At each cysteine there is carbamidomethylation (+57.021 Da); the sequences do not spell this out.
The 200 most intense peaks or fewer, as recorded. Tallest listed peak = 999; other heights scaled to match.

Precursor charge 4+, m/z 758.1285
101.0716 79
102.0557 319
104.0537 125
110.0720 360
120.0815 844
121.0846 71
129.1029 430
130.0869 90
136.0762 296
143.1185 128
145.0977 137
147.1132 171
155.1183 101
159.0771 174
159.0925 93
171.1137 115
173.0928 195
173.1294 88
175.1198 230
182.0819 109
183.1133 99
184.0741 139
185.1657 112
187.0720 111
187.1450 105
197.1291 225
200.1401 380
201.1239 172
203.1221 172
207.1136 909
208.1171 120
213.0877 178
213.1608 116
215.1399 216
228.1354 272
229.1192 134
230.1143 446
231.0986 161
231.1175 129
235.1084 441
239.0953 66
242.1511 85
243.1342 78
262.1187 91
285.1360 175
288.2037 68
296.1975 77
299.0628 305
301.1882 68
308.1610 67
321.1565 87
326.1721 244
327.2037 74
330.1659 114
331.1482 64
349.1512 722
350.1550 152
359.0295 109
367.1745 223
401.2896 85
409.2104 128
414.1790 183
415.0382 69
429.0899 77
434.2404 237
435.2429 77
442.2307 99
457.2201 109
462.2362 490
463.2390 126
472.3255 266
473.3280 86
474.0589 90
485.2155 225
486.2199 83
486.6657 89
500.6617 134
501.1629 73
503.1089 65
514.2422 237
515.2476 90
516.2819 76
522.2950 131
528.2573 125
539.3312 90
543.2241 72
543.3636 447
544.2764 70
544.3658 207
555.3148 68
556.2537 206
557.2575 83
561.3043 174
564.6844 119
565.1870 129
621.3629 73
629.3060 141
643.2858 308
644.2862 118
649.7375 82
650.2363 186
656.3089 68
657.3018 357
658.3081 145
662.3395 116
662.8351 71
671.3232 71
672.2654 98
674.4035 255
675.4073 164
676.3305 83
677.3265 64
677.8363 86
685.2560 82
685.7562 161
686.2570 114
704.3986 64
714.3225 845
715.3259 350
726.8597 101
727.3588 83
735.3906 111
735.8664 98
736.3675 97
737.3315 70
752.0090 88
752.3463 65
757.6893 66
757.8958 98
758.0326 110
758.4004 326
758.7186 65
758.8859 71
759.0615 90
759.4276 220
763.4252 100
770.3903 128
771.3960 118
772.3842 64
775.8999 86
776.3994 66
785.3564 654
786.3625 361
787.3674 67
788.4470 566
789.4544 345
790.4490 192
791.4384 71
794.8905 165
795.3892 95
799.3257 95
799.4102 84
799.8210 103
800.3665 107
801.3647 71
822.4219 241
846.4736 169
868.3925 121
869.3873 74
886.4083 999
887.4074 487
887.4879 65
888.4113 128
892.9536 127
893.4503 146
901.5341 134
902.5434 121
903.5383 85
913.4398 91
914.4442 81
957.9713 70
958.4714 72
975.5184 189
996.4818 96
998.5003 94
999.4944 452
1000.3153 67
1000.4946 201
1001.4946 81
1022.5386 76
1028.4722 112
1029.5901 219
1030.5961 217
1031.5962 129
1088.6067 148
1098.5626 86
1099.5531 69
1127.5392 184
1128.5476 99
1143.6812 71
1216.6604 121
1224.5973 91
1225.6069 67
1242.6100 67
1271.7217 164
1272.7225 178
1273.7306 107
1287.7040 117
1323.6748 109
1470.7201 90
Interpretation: SFNIVDIKPANMEELTEVITAAEFHPN [0.99]
Source protein: Serine/threonine-protein phosphatase 2A 55 kDa regulatory subunit B alpha isoform (PPP2R2A, P63151)
Residues: 211-237
Order not fixed by the main ion series: I7-E14, L15-E17, P26-N27
Interpreted peaks: y8 = 886.4083 | a2 = 207.1136 | y6 = 714.3225 | immonium F = 120.0815 | b3 = 349.1512 | y7 = 785.3564 | b4 = 462.2362 | y8 isotope = 887.4074 | y9 = 999.4944 | y2 = 230.1143 | b2 = 235.1084 | y7 isotope = 786.3625 | immonium H = 110.0720 | y6 isotope = 715.3259 | immonium E = 102.0557 | y5 = 643.2858 | a4 = 434.2404 | y4 = 514.2422 | internal AEFH = 485.2155 | y3 = 367.1745 | y9 isotope = 1000.4946 | internal EFH = 414.1790 | y2-NH3 = 213.0877 | b5 = 561.3043 | b14(2+) = 794.8905 | b3 isotope = 350.1550 | b16-H2O(2+) isotope = 893.4503 | y2 isotope = 231.1175 | y8 2nd isotope = 888.4113 | b16-H2O(2+) = 892.9536 | b4 isotope = 463.2390 | immonium M = 104.0537 | y8-H2O = 868.3925 | a2 isotope = 208.1171 | y5 isotope = 644.2862 | internal TEV = 330.1659 | internal NIVD = 442.2307 | internal PANMEE = 672.2654 | y26(4+) = 736.3675 | b14(2+) isotope = 795.3892 | y4 isotope = 515.2476 | a3 = 321.1565 | y10 = 1098.5626 | b6 = 676.3305 | internal AEFH isotope = 486.2199 | y9 2nd isotope = 1001.4946 | a4 isotope = 435.2429 | internal NIV = 327.2037 | internal PANME = 543.2241 | b17-NH3(2+) isotope = 958.4714 | immonium F isotope = 121.0846 | b17-NH3(2+) = 957.9713 | b5-NH3 = 544.2764 | y7 2nd isotope = 787.3674 | b7-NH3 = 772.3842

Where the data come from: Source species: Homo sapiens. The sample: material: bladder tissue; method: LC-MS/MS, Q Exactive HF. Spectra were acquired by HCD fragmentation.